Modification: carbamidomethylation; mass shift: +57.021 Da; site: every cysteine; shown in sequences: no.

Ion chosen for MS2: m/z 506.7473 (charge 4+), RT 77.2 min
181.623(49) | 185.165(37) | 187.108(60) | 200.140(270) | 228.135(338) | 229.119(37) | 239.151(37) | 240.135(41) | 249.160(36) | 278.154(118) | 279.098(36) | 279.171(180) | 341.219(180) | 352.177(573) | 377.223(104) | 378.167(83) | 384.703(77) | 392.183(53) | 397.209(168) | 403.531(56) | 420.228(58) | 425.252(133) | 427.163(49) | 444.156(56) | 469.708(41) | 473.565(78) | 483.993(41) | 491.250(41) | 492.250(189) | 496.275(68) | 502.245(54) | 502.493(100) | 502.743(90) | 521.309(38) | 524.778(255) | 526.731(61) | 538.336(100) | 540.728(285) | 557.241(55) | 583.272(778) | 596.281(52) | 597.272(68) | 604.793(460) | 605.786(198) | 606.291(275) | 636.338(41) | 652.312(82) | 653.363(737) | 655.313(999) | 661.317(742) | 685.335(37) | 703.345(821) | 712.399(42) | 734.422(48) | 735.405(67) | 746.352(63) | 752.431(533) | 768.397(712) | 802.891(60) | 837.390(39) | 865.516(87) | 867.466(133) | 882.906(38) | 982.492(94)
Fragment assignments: none
First choice: none found
Neutral mass: 2022.960 Da

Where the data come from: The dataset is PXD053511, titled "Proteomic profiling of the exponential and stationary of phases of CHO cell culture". Species sampled: Cricetulus griseus. The proteins were cleaved with trypsin. Fragmentation by HCD; spectra measured on Orbitrap Eclipse.